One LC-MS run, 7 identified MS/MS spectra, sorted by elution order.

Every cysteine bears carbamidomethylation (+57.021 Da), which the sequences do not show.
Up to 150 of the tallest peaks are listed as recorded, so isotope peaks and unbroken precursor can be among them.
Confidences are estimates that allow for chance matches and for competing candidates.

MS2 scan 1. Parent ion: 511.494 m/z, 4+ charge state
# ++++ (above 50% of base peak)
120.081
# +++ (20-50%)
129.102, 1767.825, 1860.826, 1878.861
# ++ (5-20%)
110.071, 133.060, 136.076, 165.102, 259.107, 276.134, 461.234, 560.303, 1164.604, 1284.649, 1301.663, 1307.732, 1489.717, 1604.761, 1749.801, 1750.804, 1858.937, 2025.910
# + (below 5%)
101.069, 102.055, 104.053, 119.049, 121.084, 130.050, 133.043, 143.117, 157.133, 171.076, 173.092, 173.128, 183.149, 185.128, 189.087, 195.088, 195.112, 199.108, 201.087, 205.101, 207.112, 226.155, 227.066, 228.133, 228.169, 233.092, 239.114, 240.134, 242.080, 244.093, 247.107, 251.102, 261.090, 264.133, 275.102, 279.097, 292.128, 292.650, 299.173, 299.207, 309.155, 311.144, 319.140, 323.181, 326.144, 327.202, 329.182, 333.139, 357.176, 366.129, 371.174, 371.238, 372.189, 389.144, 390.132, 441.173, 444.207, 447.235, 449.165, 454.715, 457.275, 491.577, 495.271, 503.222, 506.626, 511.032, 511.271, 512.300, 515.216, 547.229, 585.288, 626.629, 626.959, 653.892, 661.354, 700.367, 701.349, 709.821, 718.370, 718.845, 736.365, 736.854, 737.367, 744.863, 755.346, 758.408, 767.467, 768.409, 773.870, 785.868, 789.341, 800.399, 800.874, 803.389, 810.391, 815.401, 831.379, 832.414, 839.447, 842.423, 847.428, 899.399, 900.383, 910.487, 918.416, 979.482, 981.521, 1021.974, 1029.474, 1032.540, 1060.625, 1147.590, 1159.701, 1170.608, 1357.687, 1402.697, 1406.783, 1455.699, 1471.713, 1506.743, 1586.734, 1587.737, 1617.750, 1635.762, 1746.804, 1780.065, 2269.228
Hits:
#1 FQYDSTHGKFNGTVKAEN (prob. 99%)
Modified residues: none
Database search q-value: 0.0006
Residues the ladder does not order: F1-Q2, D4-S5, G8-K9, A16-E17
Fragment annotation: 133.060 y(1)+ | 333.139 y(3)+ | 461.234 y(4)+ | 560.303 y(5)+ | 661.354 y(6)+ | 718.370 y(7)+ | 832.414 y(8)+ | 979.482 y(9)+ | 1164.604 y(11)+ | 1301.663 y(12)+ | 1402.697 y(13)+ | 1604.761 y(15)+ | 1767.825 y(16)+ | 276.134 b(2)+ | 244.093 y(2)-H2O+ | 444.207 y(4)-NH3+ | 700.367 y(7)-H2O+ | 701.349 y(7)-NH3+ | 1471.713 y(14)-H2O+ | 736.365 y(14)-H2O++ | 736.854 y(14)-NH3++ | 1587.737 y(15)-NH3+ | 1749.801 y(16)-H2O+ | 1878.861 y(17)-NH3+ | 259.107 b(2)-NH3+ | 1021.974 precursor++ | 171.076 ST-H2O internal | 173.092 AE-CO internal | 189.087 ST internal | 195.088 HG internal | 201.087 AE internal | 228.169 VK internal | 239.114 TH internal | 251.102 YD-CO internal | 264.133 QY-CO internal | 279.097 YD internal | 292.128 QY internal | 299.207 VKA internal | 319.140 FNG internal | 323.181 HGK internal | 326.144 STH internal | 329.182 KAE internal | 366.129 YDS internal | 372.189 NGTV internal | 441.173 DSTH internal | 447.235 GKFN internal | 101.069 immonium Q | 102.055 immonium E | 110.071 immonium H | 120.081 immonium F | 136.076 immonium Y | 121.084 immonium F isotope | 1750.804 y(16)-H2O+ isotope

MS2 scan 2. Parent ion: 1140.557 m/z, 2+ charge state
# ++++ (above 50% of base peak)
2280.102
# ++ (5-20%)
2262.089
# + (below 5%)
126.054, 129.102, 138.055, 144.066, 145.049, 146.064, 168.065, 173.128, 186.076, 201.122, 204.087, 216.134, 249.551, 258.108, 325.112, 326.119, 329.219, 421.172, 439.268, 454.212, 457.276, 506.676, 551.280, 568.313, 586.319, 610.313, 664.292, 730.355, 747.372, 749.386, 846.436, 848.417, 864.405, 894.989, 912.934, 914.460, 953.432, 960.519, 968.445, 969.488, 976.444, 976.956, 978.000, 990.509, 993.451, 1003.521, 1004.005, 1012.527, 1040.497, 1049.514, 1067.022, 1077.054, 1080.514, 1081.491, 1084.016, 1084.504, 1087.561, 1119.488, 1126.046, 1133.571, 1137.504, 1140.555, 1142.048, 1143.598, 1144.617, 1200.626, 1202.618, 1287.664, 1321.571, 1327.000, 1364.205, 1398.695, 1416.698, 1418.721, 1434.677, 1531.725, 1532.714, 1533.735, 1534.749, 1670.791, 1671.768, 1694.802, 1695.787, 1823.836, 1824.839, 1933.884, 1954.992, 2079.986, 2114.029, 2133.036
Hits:
#1 ISKQEYDESGPSIVHRKCF (prob. 90%)
Modified residues: only the fixed ones
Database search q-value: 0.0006
Residues the ladder does not order: P11-S12, C18-F19
Fragment annotation: 454.212 y(3)+ | 610.313 y(4)+ | 747.372 y(5)+ | 846.436 y(6)+ | 1143.598 y(9)+ | 1200.626 y(10)+ | 1287.664 y(11)+ | 1416.698 y(12)+ | 1531.725 y(13)+ | 1694.802 y(14)+ | 1823.836 y(15)+ | 976.444 y(16)++ | 2079.986 y(17)+ | 1040.497 y(17)++ | 1084.016 y(18)++ | 201.122 b(2)+ | 329.219 b(3)+ | 457.276 b(4)+ | 586.319 b(5)+ | 749.386 b(6)+ | 864.405 b(7)+ | 993.451 b(8)+ | 1137.504 b(10)+ | 1321.571 b(12)+ | 1434.677 b(13)+ | 1670.791 b(15)+ | 1954.992 b(17)+ | 978.000 b(17)++ | 730.355 y(5)-NH3+ | 1398.695 y(12)-H2O+ | 1933.884 y(16)-H2O+ | 439.268 b(4)-H2O+ | 568.313 b(5)-H2O+ | 1119.488 b(10)-H2O+ | 969.488 b(17)-NH3++ | 1049.514 b(18)-NH3++ | 173.128 a(2)+ | 1140.555 precursor++ | 2280.102 precursor+ | 1824.839 y(15)+ isotope

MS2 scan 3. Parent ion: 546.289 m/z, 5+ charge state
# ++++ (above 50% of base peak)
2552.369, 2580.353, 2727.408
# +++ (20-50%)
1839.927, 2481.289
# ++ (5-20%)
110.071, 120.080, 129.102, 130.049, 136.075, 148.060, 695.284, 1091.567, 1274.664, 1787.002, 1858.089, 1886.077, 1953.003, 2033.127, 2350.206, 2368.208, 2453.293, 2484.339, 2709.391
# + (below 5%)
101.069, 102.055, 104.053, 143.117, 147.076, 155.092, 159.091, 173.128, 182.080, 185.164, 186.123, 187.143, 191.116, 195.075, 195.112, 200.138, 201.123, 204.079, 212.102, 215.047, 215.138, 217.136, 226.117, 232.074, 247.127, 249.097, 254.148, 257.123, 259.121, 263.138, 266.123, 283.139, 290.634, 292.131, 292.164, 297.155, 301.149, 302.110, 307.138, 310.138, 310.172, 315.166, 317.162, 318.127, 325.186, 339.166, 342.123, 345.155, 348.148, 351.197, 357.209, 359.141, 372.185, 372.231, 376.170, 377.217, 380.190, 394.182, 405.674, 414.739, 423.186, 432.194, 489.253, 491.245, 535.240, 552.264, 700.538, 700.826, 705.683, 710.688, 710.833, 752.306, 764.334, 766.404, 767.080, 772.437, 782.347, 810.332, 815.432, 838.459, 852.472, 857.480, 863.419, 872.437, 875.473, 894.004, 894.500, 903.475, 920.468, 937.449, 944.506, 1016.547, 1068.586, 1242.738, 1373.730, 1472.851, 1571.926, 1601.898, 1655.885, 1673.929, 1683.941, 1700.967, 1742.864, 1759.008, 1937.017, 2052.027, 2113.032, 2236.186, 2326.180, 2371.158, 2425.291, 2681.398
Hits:
#1 HQQWDGKESTITRKLKDGKMIVE (prob. 90%)
Modified residues: none
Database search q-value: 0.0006
Source protein: Fatty acid-binding protein 5 (Fabp5, Q05816)
Protein's organism: Mus musculus
Residues the ladder does not order: H1-Q2, K7-K16, D17-G18
Fragment annotation: 148.060 y(1)+ | 247.127 y(2)+ | 491.245 y(4)+ | 310.172 y(5)++ | 2033.127 y(18)+ | 266.123 b(2)+ | 394.182 b(3)+ | 290.634 b(4)++ | 695.284 b(5)+ | 348.148 b(5)++ | 752.306 b(6)+ | 1937.017 b(16)+ | 2368.208 b(20)+ | 2481.289 b(21)+ | 2580.353 b(22)+ | 130.049 y(1)-H2O+ | 1700.967 y(15)-H2O+ | 249.097 b(2)-NH3+ | 376.170 b(3)-H2O+ | 432.194 b(7)-NH3++ | 2350.206 b(20)-H2O+ | 2453.293 a(21)+ | 2552.369 a(22)+ | 2727.408 precursor+ | 297.155 GKE-H2O internal | 301.149 DGK internal | 315.166 GKE internal | 317.162 GKM internal | 318.127 EST internal | 357.209 LKD internal | 101.069 immonium Q | 102.055 immonium E | 104.053 immonium M | 110.071 immonium H | 159.091 immonium W

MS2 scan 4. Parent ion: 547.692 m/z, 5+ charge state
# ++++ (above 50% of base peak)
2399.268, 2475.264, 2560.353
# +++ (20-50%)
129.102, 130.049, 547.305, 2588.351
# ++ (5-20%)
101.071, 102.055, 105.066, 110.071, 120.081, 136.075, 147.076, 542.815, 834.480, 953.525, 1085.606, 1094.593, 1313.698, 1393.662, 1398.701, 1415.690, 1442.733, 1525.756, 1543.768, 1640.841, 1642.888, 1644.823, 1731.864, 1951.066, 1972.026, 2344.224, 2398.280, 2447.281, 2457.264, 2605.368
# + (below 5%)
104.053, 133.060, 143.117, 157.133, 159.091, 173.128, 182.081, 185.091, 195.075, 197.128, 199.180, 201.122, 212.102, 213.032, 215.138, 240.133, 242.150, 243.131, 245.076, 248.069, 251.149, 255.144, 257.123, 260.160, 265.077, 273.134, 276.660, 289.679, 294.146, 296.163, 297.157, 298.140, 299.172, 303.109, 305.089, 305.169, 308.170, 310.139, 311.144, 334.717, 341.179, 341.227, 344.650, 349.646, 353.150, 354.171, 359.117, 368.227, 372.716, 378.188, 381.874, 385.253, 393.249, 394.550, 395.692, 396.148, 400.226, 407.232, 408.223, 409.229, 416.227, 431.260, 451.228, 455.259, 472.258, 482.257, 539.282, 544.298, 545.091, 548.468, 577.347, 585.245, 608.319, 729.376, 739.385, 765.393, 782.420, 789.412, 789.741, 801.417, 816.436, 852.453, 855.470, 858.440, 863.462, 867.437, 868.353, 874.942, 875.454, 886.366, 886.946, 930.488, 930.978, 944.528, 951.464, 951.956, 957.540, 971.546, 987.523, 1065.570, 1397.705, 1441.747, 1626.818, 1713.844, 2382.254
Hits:
#1 ALRYTTKHLNDETTSKQIRSMLQ (prob. 99%)
Modified residues: none
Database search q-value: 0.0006
Source protein: CYFIP-related Rac1 interactor B (Cyrib, Q921M7)
Protein's organism: Mus musculus
Residues the ladder does not order: A1-R3, Y4-K7, Q17-S20
Fragment annotation: 147.076 y(1)+ | 260.160 y(2)+ | 341.227 b(3)+ | 834.480 b(7)+ | 971.546 b(8)+ | 542.815 b(9)++ | 400.226 b(10)+++ | 1313.698 b(11)+ | 1442.733 b(12)+ | 1543.768 b(13)+ | 1644.823 b(14)+ | 1731.864 b(15)+ | 930.488 b(16)++ | 2344.224 b(20)+ | 2475.264 b(21)+ | 2588.351 b(22)+ | 863.462 b(22)+++ | 130.049 y(1)-NH3+ | 242.150 y(2)-H2O+ | 243.131 y(2)-NH3+ | 858.440 y(7)-NH3+ | 953.525 b(8)-H2O+ | 1525.756 b(13)-H2O+ | 1626.818 b(14)-H2O+ | 1713.844 b(15)-H2O+ | 2457.264 b(21)-H2O+ | 157.133 a(2)+ | 2447.281 a(21)+ | 2560.353 a(22)+ | 245.076 DE internal | 251.149 HL internal | 359.117 NDE internal | 101.071 immonium Q | 102.055 immonium E | 104.053 immonium M | 110.071 immonium H | 136.075 immonium Y

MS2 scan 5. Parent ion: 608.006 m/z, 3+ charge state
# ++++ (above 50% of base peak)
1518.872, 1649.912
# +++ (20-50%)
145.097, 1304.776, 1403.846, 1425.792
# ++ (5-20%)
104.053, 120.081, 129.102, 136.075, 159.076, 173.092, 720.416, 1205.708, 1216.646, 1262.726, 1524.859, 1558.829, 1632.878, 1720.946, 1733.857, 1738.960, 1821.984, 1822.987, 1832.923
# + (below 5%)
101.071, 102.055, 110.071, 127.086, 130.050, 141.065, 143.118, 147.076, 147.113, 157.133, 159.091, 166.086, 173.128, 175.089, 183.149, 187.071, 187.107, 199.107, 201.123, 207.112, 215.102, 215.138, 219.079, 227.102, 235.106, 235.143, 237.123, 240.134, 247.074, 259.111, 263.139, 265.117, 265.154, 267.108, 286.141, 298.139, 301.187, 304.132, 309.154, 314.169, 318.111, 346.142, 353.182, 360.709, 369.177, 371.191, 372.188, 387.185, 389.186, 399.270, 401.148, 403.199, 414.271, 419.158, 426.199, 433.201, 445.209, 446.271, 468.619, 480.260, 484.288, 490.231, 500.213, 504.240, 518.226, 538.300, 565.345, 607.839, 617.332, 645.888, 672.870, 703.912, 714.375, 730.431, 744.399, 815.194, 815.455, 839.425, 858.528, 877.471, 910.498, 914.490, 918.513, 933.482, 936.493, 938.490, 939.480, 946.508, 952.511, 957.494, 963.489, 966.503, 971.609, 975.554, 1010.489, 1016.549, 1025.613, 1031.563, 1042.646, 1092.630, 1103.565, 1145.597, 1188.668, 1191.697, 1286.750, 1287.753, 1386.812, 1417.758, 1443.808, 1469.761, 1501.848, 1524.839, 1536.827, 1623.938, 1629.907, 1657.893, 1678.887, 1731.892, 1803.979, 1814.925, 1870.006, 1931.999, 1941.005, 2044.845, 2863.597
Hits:
#1 TAMDVVYALKRQGRTL (prob. 90%)
Modified residues: none
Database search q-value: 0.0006
Residues the ladder does not order: R11-Q12, G13-L16
Fragment annotation: 446.271 y(4)+ | 730.431 y(6)+ | 858.528 y(7)+ | 971.609 y(8)+ | 1042.646 y(9)+ | 1205.708 y(10)+ | 1304.776 y(11)+ | 1403.846 y(12)+ | 1518.872 y(13)+ | 1649.912 y(14)+ | 1720.946 y(15)+ | 173.092 b(2)+ | 304.132 b(3)+ | 419.158 b(4)+ | 518.226 b(5)+ | 215.138 y(2)-H2O+ | 1025.613 y(9)-NH3+ | 1386.812 y(12)-NH3+ | 1501.848 y(13)-NH3+ | 1632.878 y(14)-NH3+ | 401.148 b(4)-H2O+ | 500.213 b(5)-H2O+ | 145.097 a(2)+ | 490.231 a(5)+ | 187.107 DV-CO internal | 207.112 YA-CO internal | 215.102 DV internal | 219.079 MD-CO internal | 235.106 YA internal | 235.143 VY-CO internal | 247.074 MD internal | 263.139 VY internal | 314.169 DVV internal | 318.111 AMD internal | 346.142 MDV internal | 445.209 MDVV internal | 101.071 immonium Q | 104.053 immonium M | 136.075 immonium Y

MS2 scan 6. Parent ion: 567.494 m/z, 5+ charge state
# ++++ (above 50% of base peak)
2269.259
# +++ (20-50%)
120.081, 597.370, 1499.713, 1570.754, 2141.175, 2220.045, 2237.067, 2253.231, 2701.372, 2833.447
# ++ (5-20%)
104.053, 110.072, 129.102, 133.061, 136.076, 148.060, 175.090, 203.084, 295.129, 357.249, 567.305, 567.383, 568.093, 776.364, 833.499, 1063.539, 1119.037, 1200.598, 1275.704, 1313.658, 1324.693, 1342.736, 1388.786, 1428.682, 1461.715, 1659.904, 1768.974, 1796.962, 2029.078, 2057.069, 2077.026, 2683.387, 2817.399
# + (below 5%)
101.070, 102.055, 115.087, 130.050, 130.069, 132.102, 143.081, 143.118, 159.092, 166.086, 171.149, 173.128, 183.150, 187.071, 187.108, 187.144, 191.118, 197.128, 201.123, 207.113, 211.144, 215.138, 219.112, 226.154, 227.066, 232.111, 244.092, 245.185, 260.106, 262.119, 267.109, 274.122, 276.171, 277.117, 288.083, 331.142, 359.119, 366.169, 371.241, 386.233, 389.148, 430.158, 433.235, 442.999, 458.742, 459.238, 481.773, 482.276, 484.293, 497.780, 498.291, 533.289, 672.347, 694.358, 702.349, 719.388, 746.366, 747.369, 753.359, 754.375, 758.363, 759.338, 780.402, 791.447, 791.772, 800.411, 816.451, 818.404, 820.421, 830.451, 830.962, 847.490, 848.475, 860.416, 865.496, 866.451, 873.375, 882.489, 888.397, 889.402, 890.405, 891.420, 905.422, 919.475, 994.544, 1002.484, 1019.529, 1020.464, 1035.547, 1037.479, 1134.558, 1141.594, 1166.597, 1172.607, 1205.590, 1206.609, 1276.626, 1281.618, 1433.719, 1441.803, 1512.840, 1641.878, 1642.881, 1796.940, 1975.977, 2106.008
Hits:
#1 RIVLDFRRGNDVAFHFNPRFNEN (prob. 90%)
Modified residues: none
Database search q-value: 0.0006
Source protein: Galectin-3 (Lgals3, P16110)
Protein's organism: Mus musculus
Residues the ladder does not order: R1-D5, F6-R8, G9-D11, F16-N17, P18-E22
Fragment annotation: 133.061 y(1)+ | 776.364 y(6)+ | 1037.479 y(8)+ | 746.366 y(12)++ | 889.402 y(15)++ | 2237.067 y(18)+ | 1119.037 y(18)++ | 597.370 b(5)+ | 1342.736 b(11)+ | 1441.803 b(12)+ | 1512.840 b(13)+ | 1659.904 b(14)+ | 830.451 b(14)++ | 1796.962 b(15)+ | 2701.372 b(22)+ | 244.092 y(2)-H2O+ | 359.119 y(3)-NH3+ | 758.363 y(6)-H2O+ | 759.338 y(6)-NH3+ | 873.375 y(7)-NH3+ | 1020.464 y(8)-NH3+ | 2220.045 y(18)-NH3+ | 1641.878 b(14)-H2O+ | 2683.387 b(22)-H2O+ | 1768.974 a(15)+ | 2833.447 precursor+ | 102.055 immonium E | 110.072 immonium H | 120.081 immonium F | 1642.881 b(14)-H2O+ isotope
Likely co-fragmented peptide: MAADGDFKIKCVAFE/3 at m/z 567.94, with 148.060 y(1)+ | 203.084 b(2)+ | 274.122 b(3)+ | 295.129 y(2)+ | 389.148 b(4)+ | 753.359 y(6)+ | 1313.658 y(11)+ | 1428.682 y(12)+ | 1499.713 y(13)+ | 1570.754 y(14)+

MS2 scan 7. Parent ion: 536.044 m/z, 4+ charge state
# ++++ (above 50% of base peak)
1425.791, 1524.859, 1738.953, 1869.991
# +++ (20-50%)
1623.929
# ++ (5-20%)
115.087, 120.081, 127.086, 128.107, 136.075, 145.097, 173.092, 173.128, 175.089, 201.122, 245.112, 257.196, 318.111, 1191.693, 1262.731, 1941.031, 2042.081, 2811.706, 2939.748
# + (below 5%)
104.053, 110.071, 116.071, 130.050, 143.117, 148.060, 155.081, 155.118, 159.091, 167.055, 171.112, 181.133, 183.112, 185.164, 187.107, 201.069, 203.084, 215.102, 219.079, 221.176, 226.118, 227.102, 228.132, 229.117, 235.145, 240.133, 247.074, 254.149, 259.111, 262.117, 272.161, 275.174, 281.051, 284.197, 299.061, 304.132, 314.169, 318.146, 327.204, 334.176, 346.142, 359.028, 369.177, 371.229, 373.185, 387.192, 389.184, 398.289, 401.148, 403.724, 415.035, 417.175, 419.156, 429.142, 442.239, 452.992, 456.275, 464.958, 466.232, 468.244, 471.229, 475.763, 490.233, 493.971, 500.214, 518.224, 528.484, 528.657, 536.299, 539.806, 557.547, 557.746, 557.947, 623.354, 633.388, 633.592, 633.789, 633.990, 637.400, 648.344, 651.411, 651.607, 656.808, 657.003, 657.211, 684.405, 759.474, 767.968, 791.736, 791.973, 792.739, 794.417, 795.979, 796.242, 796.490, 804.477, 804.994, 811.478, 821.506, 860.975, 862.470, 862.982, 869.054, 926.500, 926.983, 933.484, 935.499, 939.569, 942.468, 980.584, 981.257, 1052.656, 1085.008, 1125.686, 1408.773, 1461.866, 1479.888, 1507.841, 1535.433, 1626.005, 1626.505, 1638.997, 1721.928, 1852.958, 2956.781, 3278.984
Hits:
#1 VTAMDVVYALKRQGRTLYG (prob. 99%)
Modified residues: none
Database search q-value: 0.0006
Residues the ladder does not order: Q13-G19
Fragment annotation: 794.417 y(7)+ | 475.763 y(8)++ | 539.806 y(9)++ | 1191.693 y(10)+ | 1262.731 y(11)+ | 1425.791 y(12)+ | 1524.859 y(13)+ | 1623.929 y(14)+ | 1738.953 y(15)+ | 1869.991 y(16)+ | 935.499 y(16)++ | 1941.031 y(17)+ | 2042.081 y(18)+ | 201.122 b(2)+ | 272.161 b(3)+ | 518.224 b(5)+ | 334.176 y(3)-H2O+ | 648.344 y(6)-H2O+ | 933.484 y(8)-NH3+ | 623.354 y(11)-NH3++ | 1408.773 y(12)-NH3+ | 1507.841 y(13)-NH3+ | 1721.928 y(15)-NH3+ | 860.975 y(15)-H2O++ | 1852.958 y(16)-NH3+ | 926.500 y(16)-H2O++ | 926.983 y(16)-NH3++ | 183.112 b(2)-H2O+ | 254.149 b(3)-H2O+ | 500.214 b(5)-H2O+ | 173.128 a(2)+ | 490.233 a(5)+ | 145.097 TA-CO internal | 155.081 TA-H2O internal | 173.092 TA internal | 175.089 AM-CO internal | 187.107 DV-CO internal | 203.084 AM internal | 215.102 DV internal | 219.079 MD-CO internal | 247.074 MD internal | 304.132 TAM internal | 314.169 DVV internal | 318.111 AMD internal | 346.142 MDV internal | 398.289 LKR internal | 417.175 AMDV internal | 419.156 TAMD internal | 104.053 immonium M | 136.075 immonium Y

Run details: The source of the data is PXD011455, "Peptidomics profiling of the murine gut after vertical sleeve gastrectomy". organism=Mus musculus. No protease digestion was performed before the peptides were measured. Source instrument: Q Exactive.